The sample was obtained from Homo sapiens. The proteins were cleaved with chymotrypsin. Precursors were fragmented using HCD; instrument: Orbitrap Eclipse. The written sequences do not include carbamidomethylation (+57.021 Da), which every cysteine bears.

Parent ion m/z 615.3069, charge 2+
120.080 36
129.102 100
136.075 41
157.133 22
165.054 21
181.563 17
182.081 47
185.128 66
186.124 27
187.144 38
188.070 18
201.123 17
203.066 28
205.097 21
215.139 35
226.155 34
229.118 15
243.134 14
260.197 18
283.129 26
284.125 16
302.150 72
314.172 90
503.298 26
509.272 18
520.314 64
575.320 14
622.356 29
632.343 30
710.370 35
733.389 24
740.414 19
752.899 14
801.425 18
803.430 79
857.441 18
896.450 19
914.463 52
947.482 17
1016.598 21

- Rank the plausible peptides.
  SDIGFGKLETY (very high, 99%)

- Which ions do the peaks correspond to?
  120.080 imm F, 136.075 imm Y, 182.081 y1, 203.066 b2, 283.129 y2, 710.370 y6, 857.441 y7, 896.450 y8-H2O, 914.463 y8, 947.482 b9

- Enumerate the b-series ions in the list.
  b2 and b9.

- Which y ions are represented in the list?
  y1, y2, y6, y7 and y8.

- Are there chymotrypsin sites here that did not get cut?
  Missed cleavages: 2; C-terminal to F5 and L8.